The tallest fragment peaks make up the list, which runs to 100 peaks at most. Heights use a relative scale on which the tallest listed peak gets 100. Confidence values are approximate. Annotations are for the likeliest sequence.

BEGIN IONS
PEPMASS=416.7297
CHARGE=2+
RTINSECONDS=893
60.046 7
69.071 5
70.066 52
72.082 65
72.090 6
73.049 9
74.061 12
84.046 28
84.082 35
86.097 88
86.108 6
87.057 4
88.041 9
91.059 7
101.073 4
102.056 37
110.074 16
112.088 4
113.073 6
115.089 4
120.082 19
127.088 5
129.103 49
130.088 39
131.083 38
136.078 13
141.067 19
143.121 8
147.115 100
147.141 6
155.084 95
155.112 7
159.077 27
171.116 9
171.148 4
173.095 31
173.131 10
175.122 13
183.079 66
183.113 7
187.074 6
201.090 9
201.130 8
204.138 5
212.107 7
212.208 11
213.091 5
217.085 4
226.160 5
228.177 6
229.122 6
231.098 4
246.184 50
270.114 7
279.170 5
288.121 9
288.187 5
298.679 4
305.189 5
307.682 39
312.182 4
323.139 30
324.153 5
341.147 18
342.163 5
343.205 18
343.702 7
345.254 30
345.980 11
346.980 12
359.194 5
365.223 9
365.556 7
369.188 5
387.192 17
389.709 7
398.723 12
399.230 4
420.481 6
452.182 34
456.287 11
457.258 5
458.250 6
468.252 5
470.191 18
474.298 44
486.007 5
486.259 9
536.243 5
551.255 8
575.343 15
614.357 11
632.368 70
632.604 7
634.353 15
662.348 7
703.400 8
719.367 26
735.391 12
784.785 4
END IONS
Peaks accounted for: 147.12: y1, 246.18: y2, 345.25: y3, 474.30: y4, 575.34: y5, 632.37: y6, 703.40: y7, 201.09: b2, 129.10: y1-18, 130.09: y1-17, 456.29: y4-18, 279.17: y5-18^2, 614.36: y6-18, 307.68: y6-18^2, 343.21: y7-18^2, 183.08: b2-18, 341.15: b4-18, 470.19: b5-18, 102.06: a1, 173.10: a2, 270.11: GTE-18 internal, 288.12: GTE internal, 387.19: GTEV internal, 72.08: imm. V, 74.06: imm. T, 84.05: imm. E-18, 84.08: imm. K-17
Likeliest peptide: EAGTEVVK (prob. 99%)
Mods: none; Chemical formula: C35H61N9O14; Precursor error: +13.3 ppm; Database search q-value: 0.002; From protein: Malate dehydrogenase, mitochondrial (MDH2, P40926); Termini: one end was not made by the enzyme

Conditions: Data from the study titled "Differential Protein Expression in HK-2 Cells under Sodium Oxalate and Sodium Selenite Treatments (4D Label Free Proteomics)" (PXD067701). Sample organism: Homo sapiens. Protease for the digest: trypsin. Instrument: Q Exactive; fragmentation: HCD.